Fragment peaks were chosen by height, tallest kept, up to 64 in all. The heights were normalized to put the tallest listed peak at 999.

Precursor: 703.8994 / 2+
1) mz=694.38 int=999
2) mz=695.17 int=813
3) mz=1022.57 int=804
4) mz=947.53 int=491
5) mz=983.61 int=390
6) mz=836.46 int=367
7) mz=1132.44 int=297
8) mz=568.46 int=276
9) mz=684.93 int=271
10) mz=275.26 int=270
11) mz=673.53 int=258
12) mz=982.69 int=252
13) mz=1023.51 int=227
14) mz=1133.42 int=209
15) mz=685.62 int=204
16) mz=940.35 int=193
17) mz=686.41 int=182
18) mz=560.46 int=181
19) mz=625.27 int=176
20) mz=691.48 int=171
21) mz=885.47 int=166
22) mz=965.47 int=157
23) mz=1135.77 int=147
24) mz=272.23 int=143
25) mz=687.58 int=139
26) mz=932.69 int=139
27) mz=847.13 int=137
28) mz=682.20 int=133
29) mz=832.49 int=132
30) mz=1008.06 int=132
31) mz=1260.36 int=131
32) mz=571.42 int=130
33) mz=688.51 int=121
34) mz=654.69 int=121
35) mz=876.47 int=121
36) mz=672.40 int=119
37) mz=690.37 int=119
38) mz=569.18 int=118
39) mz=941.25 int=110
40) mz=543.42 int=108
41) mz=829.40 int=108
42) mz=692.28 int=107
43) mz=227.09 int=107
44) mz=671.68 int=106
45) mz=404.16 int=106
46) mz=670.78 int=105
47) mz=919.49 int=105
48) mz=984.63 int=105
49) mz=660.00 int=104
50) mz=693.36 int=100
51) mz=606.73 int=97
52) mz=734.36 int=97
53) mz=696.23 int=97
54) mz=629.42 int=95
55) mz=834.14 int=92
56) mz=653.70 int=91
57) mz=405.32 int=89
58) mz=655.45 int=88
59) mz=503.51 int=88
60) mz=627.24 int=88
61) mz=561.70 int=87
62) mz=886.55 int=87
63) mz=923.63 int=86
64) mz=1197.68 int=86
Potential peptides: {"TGLLGEYLGLDKK": "99%"}
Formula: C64H107N15O20; Explained intensity: 33%; Bonds covered: 9 of 12; Observed mass: 1405.784 Da; Stretches of unproven order: G2-L3, L10-D11
Annotated peaks: 272.23: b(3), 275.26: y(2), 503.51: y(4), 543.42: y(5)-NH3 or a(6), 560.46: y(5), 568.46: y(10)²⁺, 571.42: b(6), 653.70: y(12)²⁺, 673.53: y(6), 734.36: b(7), 829.40: b(8)-H2O, 836.46: y(7), 965.47: y(8), 1022.57: y(9), 1023.51: y(9) 13C, 1132.44: b(11), 1133.42: b(11) 13C, 1135.77: y(10)

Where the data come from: The study covers Bathymodiolus thermophilus and Bathymodiolus azoricus. The sample: material: gill tissue. Enzymatic digestion was performed using trypsin. Low-resolution MS/MS; allow 0.5 m/z on fragment masses.